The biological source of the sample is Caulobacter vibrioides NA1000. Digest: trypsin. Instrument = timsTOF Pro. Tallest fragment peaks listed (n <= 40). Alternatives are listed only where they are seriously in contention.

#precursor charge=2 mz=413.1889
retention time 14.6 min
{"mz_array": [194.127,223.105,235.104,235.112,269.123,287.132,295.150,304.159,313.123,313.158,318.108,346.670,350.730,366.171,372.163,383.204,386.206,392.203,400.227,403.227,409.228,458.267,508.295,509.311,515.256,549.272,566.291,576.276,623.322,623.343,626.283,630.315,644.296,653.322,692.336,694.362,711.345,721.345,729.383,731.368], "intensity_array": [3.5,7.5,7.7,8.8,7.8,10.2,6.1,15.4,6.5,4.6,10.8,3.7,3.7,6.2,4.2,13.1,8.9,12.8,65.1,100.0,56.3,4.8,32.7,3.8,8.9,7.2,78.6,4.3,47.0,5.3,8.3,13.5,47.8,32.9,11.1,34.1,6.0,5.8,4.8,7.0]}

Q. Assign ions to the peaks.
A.
304.16 → y2
403.23 → y3
566.29 → y4
653.32 → y5
287.13 → y2-17
386.21 → y3-17
549.27 → y4-17
692.34 → y6-18
346.67 → y6-18^2

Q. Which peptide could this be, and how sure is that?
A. DGSYVER 98%

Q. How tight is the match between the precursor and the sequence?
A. A theoretical m/z of 413.1905 puts the error at -3.9 ppm.